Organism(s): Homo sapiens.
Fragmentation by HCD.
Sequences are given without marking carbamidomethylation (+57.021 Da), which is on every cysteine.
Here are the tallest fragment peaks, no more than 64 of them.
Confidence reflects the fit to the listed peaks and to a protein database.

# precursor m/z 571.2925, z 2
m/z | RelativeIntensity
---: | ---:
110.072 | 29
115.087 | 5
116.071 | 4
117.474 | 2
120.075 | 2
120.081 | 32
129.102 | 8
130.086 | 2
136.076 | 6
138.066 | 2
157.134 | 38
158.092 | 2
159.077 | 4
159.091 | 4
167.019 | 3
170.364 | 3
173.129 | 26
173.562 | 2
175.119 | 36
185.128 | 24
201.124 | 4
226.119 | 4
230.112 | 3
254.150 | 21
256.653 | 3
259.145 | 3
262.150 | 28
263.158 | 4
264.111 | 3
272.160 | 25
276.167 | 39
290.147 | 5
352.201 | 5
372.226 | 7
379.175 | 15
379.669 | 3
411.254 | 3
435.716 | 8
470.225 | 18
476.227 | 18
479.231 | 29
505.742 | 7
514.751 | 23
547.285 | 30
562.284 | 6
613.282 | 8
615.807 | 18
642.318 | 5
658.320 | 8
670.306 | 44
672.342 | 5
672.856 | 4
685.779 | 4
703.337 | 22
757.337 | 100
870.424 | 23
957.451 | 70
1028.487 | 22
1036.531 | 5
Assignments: y1 +R = 175.119 | y2 +D = 290.147 | y3 +W = 476.227 | y4 +H = 613.282 | y5 +G = 670.306 | y6 +S = 757.337 | y6^2 = 379.175 | y7 +L = 870.424 | y7^2 = 435.716 | y8 +S = 957.451 | y8^2 = 479.231 | y9 +A = 1028.487 | y9^2 = 514.751 | b2 +LA = 185.128 | b3 +S = 272.160 | y1-NH3 = 158.092 | y8-H2O^2 = 470.225 | y9-H2O^2 = 505.742 | b3-H2O = 254.150 | a2 = 157.134 | prec-H2O^2 = 562.284 | int(AS) = 159.077 | int(SL-CO) = 173.129 | int(SL) = 201.124 | imm(H) = 110.072 | imm(W) = 159.091
Assignment: LASLSGHWDR
Estimated probability: 0.99
PTMs: none
Molecular formula: C50H76N16O15
Mass error: +2.5 ppm
Intensity explained: 69%
Backbone bonds with an ion: 9 of 9
Taxon: Homo sapiens
Measured neutral mass: 1140.570 Da
Order not fixed by the main ion series: none